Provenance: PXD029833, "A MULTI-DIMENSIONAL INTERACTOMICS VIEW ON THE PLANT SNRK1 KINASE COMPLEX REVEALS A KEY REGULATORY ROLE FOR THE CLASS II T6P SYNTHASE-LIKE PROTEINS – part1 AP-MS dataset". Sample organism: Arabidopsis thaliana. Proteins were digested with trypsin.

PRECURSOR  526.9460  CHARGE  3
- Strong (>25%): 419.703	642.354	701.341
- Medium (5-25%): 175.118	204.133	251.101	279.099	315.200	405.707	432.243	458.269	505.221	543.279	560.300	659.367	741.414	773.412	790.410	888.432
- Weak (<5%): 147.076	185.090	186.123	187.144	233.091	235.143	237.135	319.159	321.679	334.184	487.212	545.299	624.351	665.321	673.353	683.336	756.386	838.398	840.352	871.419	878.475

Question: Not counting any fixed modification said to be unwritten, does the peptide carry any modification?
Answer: No, none.

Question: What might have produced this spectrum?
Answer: SSSKDPVHVPSPVSR (almost certain)

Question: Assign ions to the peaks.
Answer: y6 (642.354), b7 (701.341), b8++ (419.703), y4 (458.269), y1 (175.118), b5 (505.221), y7 (741.414), y12++ (659.367), b8 (838.398), y5 (545.299), b7-H2O (683.336), internal PS (185.090), y8 (878.475), a2 (147.076), y6++ (321.679), b5-H2O (487.212), internal PVH (334.184), internal VH (237.135)

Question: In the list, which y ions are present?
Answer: y1, y4, y5, y6, y7, y8 and y12.

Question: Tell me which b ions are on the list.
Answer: b5, b7 and b8.

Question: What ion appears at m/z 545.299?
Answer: That peak, m/z 545.299, is y5: the last 5 residues (SPVSR), charge 1+.